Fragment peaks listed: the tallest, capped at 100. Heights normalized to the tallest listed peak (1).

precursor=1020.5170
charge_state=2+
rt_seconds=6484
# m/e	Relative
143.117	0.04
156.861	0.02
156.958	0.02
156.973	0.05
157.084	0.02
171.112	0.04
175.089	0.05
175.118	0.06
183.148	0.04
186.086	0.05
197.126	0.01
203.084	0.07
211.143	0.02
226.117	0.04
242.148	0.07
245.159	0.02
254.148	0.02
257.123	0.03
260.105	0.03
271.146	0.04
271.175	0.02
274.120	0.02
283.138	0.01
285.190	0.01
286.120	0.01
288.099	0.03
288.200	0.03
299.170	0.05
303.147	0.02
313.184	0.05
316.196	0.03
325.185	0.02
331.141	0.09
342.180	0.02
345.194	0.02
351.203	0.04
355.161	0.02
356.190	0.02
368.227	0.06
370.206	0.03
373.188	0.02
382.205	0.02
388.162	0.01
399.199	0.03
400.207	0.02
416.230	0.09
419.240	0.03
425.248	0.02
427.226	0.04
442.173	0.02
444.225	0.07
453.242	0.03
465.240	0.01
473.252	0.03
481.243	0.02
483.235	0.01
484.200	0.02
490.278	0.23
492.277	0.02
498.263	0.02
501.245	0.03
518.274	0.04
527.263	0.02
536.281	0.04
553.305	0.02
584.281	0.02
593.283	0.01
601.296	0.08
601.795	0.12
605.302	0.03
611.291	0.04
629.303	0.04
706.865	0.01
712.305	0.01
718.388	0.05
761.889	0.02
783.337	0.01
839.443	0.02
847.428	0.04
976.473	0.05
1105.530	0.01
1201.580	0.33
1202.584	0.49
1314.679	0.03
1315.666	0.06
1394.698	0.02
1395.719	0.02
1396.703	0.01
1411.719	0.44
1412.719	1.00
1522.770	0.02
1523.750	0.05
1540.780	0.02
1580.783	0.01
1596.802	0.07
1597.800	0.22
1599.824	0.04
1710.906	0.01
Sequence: AMAGLGQPLPQEELDAMIR [99%]
Mods: none; Chemical formula: C87H146N24O28S2; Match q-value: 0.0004; Source protein: Calmodulin-like protein 5 (CALML5, Q9NZT1); Position in protein: 106-124; Taxon: Homo sapiens; Precursor neutral mass: 2039.019 Da; Residues whose order the peaks leave open: A1-M2, P10-Q11
Ions assigned:
1202.584 y10 iso1
1411.719 y12
1201.580 y10
490.278 y4
331.141 b4
416.230 a5
601.296 y10^2
444.225 b5
242.148 AGL internal
203.084 b2
1596.802 y14
175.118 y1
175.089 a2
299.170 LGQ internal
718.388 y6
976.473 y8
611.291 b7-H2O
847.428 y7
629.303 b7
501.245 b6
260.105 MAG internal
605.302 y5
1314.679 y11
419.240 y3
473.252 y4-NH3
288.200 y2
373.188 MAGL internal
271.175 y2-NH3
1394.698 y12-NH3
355.161 PQE internal
274.120 b3
356.190 GLGQ internal
303.147 a4
839.443 b9
484.200 PQEE internal
483.235 b6-H2O
283.138 GQP internal

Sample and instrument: The material is from Homo sapiens. Digest: trypsin. MS instrument: Q Exactive Plus | fragmentation: HCD.